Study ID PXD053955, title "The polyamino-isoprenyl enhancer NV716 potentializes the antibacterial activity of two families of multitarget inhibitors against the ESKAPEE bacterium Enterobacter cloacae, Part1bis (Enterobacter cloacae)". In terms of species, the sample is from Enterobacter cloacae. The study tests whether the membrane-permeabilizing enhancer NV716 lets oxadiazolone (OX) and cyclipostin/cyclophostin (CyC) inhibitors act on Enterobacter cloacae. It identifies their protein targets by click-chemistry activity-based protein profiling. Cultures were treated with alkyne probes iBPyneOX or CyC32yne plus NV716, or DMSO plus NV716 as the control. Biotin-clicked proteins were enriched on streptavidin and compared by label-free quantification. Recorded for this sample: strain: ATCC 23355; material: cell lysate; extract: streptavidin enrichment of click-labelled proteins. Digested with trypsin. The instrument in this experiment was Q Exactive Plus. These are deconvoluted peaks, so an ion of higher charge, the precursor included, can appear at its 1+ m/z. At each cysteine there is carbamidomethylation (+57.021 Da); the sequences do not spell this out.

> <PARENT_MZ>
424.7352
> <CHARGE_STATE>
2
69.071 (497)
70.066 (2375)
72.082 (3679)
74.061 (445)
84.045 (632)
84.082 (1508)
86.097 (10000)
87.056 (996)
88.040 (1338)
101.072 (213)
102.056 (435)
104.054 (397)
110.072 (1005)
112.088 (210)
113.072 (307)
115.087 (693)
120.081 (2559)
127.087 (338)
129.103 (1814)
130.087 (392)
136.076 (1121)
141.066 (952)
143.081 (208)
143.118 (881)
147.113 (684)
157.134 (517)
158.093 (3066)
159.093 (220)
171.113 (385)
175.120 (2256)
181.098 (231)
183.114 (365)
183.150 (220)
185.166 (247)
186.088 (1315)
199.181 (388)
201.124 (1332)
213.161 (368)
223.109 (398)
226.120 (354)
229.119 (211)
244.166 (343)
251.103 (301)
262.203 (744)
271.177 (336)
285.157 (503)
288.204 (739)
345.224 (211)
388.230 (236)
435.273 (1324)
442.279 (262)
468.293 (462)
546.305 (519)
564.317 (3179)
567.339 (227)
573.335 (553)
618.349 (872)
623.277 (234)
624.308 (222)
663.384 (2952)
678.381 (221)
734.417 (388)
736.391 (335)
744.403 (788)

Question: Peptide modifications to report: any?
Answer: No, none to report.

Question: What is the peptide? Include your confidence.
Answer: NAVEFLR
Confidence: almost certain
Other possibilities: n/a

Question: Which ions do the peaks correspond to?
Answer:
72.082,imm V
84.045,imm E-H2O
86.097,imm L/I
87.056,a1
102.056,imm E
112.088,imm R-NH3
120.081,imm F
143.118,int(AV-CO)
158.093,a2
171.113,int(AV)
175.120,y1
186.088,b2
201.124,int(VE-CO)
229.119,int(VE)
271.177,y2-NH3
285.157,b3
288.204,y2
435.273,y3
546.305,y4-H2O
564.317,y4
663.384,y5
734.417,y6

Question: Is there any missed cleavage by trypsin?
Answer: No site was missed.

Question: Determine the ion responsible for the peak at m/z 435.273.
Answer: What appears at m/z 435.273 is y3, namely the last 3 residues (FLR), charge 1+.

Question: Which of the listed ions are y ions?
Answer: y1, y2, y3, y4, y5 and y6.

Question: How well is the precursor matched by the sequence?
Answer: The expected m/z is 424.7349, making the error +0.8 ppm.